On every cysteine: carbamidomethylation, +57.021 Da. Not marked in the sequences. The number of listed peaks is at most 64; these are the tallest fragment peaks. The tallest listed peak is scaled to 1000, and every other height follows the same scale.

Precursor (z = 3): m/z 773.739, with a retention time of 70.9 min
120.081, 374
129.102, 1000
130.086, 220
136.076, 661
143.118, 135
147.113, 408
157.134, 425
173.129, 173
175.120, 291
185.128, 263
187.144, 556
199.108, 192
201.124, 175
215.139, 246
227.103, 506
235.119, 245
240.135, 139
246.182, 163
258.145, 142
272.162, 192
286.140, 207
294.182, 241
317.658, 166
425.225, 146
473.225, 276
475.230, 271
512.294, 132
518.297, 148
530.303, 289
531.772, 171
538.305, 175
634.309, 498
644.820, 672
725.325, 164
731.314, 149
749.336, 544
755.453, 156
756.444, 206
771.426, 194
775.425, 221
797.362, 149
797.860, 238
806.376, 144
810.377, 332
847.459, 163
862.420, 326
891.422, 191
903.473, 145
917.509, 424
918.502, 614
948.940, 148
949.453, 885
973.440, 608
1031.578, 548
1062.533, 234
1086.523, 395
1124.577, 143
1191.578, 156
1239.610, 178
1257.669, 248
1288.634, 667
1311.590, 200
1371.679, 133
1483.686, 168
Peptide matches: no reliable match
Precursor neutral mass: 2318.195 Da

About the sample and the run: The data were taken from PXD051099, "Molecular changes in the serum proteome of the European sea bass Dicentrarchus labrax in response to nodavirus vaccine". Sample organism: Dicentrarchus labrax. Sample conditions: material: blood serum. The protease used was trypsin. Instrument = Orbitrap Exploris 480.